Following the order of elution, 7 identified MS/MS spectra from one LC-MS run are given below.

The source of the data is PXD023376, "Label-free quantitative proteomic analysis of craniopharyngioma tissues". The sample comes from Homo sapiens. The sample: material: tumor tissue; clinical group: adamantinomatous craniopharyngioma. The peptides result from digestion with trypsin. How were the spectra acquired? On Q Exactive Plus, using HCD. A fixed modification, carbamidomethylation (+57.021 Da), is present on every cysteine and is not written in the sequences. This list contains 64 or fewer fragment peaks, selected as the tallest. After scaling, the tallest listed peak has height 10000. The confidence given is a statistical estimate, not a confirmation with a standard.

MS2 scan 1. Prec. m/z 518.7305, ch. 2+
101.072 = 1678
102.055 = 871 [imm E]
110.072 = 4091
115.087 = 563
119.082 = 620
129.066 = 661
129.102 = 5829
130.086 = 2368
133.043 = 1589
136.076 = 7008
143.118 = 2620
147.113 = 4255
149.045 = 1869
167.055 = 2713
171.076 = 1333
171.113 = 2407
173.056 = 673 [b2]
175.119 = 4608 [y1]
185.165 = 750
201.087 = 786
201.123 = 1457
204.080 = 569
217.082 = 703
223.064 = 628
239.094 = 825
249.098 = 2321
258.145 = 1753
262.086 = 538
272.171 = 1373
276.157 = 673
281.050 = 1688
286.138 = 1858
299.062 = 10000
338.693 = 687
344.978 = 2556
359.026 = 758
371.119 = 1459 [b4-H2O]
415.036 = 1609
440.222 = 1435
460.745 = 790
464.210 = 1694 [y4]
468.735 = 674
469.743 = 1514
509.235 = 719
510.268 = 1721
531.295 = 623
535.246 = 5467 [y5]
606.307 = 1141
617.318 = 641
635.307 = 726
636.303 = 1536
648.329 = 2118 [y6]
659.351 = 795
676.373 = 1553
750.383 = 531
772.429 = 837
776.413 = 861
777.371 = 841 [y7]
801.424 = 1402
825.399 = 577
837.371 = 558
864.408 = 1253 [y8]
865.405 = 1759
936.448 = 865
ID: DGSEIASSDR [99%]
PTMs: none
Elemental formula: C39H65N13O20
Monoisotopic mass: 1035.4469 Da
Order not fixed by the main ion series: D1-G2, S7-D9

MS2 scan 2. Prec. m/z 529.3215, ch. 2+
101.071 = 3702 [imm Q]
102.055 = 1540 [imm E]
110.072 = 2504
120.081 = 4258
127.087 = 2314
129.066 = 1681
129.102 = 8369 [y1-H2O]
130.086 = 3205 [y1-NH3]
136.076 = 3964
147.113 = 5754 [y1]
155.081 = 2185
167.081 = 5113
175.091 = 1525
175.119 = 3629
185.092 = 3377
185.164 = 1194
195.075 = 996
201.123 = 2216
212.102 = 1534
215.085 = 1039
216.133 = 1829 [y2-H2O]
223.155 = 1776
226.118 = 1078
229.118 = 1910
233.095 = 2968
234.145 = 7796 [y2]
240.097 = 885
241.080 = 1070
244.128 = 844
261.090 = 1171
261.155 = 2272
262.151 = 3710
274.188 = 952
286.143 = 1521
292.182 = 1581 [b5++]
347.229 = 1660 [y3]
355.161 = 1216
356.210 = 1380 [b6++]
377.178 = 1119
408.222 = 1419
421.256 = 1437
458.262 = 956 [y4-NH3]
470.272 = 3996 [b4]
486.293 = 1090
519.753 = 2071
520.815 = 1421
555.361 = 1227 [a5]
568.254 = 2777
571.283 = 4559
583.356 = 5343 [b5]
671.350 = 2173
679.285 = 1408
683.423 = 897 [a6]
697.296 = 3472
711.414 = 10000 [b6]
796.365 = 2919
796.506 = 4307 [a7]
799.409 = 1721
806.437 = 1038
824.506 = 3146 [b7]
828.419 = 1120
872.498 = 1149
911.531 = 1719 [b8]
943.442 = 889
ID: RELAIQISK [99%]
PTMs: none
Elemental formula: C46H84N14O14
Monoisotopic mass: 1056.6291 Da
Order not fixed by the main ion series: R1-A4
Another precursor seems to contribute: EMVECFNK, charge 2, m/z 528.73; its peaks: 261.090 -> b2 | 261.155 -> y2 | 408.222 -> y3 | 568.254 -> y4 | 697.296 -> y5 | 796.365 -> y6

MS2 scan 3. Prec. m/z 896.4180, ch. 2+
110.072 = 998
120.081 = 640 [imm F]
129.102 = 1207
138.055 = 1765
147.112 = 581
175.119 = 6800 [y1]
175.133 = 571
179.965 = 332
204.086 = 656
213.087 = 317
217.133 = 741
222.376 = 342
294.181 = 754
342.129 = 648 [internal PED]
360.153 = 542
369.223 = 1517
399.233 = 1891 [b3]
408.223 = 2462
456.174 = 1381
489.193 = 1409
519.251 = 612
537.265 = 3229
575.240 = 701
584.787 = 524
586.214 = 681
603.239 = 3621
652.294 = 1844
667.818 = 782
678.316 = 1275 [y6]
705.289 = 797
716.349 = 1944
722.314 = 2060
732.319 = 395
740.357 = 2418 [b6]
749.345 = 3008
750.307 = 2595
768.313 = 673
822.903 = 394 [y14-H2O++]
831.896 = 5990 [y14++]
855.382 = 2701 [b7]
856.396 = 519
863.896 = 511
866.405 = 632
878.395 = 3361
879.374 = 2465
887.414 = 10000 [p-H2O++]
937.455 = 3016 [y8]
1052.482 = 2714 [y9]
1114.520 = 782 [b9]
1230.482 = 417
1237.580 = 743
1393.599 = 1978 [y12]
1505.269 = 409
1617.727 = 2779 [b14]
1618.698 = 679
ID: ELRPEDDMKPGSFDR [90%]
PTMs: none
Elemental formula: C75H118N22O27S
Monoisotopic mass: 1790.8257 Da
Order not fixed by the main ion series: L2-R3, P4-D6, M8-K9, P10-D14

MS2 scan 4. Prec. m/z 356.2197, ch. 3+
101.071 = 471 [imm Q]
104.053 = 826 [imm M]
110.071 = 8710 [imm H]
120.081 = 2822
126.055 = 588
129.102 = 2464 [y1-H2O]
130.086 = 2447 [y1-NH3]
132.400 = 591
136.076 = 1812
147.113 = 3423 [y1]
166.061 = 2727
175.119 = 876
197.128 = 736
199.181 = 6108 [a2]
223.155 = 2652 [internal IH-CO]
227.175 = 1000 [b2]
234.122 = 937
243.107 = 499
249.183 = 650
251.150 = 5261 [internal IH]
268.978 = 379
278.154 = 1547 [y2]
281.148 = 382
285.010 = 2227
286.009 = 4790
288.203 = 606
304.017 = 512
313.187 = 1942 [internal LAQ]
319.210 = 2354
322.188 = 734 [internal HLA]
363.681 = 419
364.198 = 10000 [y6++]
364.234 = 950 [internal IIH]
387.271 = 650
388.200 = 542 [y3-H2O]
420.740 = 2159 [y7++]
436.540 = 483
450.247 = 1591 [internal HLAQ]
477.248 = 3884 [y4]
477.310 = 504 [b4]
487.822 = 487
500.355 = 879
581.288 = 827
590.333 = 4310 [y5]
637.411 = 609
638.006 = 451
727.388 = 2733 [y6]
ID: LIIHLAQMK [99%]
PTMs: none
Elemental formula: C49H87N13O11S
Monoisotopic mass: 1065.6369 Da
Order not fixed by the main ion series: A6-Q7

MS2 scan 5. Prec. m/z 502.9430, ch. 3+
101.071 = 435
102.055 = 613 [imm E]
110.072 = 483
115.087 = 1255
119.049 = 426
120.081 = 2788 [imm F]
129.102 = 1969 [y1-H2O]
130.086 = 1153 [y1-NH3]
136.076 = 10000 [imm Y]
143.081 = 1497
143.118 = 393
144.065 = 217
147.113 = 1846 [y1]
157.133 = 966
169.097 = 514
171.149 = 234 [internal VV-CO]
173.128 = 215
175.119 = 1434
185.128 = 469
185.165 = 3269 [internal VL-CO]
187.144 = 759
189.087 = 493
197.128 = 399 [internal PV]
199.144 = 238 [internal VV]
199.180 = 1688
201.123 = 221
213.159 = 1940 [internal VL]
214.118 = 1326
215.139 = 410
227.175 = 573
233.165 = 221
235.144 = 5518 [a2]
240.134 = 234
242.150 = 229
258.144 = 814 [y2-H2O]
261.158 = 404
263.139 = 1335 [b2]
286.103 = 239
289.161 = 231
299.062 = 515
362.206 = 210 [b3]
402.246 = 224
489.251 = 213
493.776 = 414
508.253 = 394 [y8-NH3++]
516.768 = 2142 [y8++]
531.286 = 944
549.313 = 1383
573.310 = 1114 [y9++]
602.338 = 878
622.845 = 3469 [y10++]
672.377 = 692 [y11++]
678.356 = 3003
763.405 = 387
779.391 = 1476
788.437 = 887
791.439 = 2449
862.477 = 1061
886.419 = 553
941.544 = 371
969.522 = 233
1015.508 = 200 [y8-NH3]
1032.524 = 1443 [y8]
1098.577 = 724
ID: YVVLPRPVCFEK [90%]
PTMs: only the fixed ones
Elemental formula: C71H111N17O17S
Monoisotopic mass: 1505.8065 Da
Order not fixed by the main ion series: P5-E11

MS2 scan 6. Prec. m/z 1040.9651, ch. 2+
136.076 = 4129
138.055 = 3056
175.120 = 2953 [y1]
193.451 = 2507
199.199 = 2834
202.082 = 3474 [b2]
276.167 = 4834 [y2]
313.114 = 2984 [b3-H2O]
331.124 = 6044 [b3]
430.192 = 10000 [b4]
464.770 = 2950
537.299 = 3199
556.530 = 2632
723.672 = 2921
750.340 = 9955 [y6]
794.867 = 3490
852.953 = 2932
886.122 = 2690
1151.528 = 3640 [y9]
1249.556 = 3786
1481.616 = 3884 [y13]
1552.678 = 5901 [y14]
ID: NSEVVAGTGDQCLPFDDTR [99%]
PTMs: only the fixed ones
Elemental formula: C85H133N25O34S
Monoisotopic mass: 2079.9167 Da
Order not fixed by the main ion series: N1-S2, G7-D10, Q11-L13, P14-D17

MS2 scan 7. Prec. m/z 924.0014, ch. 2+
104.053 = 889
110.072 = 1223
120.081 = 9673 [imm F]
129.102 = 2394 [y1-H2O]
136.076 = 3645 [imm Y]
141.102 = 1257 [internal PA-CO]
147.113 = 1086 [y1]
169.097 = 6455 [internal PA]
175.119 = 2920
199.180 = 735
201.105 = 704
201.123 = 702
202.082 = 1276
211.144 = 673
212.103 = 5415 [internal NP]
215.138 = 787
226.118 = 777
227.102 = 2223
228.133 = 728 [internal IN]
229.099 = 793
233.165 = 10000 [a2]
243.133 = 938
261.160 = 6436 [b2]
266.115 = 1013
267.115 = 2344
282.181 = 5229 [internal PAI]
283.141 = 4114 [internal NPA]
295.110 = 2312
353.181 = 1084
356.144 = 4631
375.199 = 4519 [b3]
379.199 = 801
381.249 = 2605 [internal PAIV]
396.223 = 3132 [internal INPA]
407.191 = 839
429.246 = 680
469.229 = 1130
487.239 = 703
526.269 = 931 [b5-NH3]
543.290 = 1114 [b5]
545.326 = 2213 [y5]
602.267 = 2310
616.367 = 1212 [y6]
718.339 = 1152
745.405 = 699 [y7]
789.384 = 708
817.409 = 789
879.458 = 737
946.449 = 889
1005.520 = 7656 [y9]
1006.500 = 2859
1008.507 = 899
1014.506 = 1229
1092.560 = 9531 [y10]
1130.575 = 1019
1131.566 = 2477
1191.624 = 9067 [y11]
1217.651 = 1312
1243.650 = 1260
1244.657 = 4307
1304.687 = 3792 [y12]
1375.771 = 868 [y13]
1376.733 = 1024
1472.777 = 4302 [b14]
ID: FINPAIVSPYEAGILDK [99%]
PTMs: none
Elemental formula: C87H135N19O25
Monoisotopic mass: 1845.9877 Da
Order not fixed by the main ion series: F1-I2, P9-Y10, G13-I14, L15-D16